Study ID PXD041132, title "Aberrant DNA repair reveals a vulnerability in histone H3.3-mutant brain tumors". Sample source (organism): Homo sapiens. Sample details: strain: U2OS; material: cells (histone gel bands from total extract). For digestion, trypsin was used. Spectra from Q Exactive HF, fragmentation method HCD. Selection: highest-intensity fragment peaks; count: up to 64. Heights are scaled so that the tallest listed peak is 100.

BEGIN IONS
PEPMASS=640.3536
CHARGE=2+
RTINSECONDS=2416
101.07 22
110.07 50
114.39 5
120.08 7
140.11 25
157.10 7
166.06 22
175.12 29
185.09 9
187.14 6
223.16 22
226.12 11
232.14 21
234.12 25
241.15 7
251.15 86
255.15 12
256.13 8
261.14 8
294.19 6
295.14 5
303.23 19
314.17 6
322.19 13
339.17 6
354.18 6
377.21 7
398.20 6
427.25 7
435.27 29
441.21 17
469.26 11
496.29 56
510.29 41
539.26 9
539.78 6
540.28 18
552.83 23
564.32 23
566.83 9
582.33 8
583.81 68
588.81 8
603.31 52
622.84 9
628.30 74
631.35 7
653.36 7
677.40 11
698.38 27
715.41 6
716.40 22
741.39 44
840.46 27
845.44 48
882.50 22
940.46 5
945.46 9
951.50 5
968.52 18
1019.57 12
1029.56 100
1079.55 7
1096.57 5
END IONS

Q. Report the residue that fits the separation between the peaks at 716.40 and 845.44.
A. Measured gap 129.04 versus residue mass 129.04: a match to glutamate (E).

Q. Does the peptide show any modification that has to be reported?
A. Yes, modified as follows: propionylation on K3.

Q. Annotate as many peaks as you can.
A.
| m/z | ion |
|---|---|
| 110.07 | imm. H |
| 175.12 | y1 |
| 223.16 | a2 |
| 251.15 | b2 |
| 294.19 | HK[Propionyl]-CO internal |
| 314.17 | K[Propionyl]E internal |
| 322.19 | HK[Propionyl] internal |
| 377.21 | y3 |
| 427.25 | K[Propionyl]EI internal |
| 435.27 | b3 |
| 564.32 | b4 |
| 583.81 | y9 2+ |
| 603.31 | y5 |
| 631.35 | prec-H2O 2+ |
| 677.40 | b5 |
| 698.38 | y6-H2O |
| 716.40 | y6 |
| 845.44 | y7 |
| 1029.56 | y8 |

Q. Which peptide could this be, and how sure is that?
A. LHK[Propionyl]EIPETTR, 90%

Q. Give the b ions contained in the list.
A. b2, b3, b4 and b5.

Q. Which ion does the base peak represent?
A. m/z 1029.56 is labelled y8, which refers to the last 8 residues (KEIPETTR), charge 1+.

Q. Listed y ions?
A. y1, y3, y5, y6, y7, y8 and y9.

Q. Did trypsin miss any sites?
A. There are none.